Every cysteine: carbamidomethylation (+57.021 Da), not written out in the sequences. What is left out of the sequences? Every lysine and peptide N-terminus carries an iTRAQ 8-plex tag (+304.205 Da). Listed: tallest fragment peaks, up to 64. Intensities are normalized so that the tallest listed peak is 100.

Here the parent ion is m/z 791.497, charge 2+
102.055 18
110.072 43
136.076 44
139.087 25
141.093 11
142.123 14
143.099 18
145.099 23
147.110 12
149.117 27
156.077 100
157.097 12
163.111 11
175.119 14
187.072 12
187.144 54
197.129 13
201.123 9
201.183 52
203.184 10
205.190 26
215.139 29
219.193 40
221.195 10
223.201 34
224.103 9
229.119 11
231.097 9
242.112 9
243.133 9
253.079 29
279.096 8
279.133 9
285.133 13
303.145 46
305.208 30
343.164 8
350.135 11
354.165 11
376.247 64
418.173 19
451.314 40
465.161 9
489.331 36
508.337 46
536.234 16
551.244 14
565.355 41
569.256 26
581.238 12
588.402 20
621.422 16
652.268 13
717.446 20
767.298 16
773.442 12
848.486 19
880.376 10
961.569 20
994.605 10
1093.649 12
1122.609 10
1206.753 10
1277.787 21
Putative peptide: AIVEMLIGK
Certainty: 0.99
Modifications: only the fixed ones; Elemental formula: C58[13C]14H128N16[15N]2O18S; Matched intensity: 24%; Bond coverage: 8 of 8; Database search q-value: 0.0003; Measured neutral mass: 1580.979 Da
Peak annotations: b_1 376.247 | y_2 508.337 | y_1 451.314 | b_2 489.331 | b_6 961.569 | b_4 717.446 | b_3 588.402 | b_5 848.486 | Imm-E 102.055 | y_3 621.422 | y_7 1093.649 | y_6 994.605 | y_8 1206.753

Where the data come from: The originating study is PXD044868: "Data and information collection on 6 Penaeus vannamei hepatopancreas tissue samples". This sample is of Penaeus vannamei origin. The sample: material: hepatopancreas; treatment: white spot syndrome virus infection; time: 12 h post infection. Proteins were digested with trypsin. Note that the instrument was Q Exactive HF.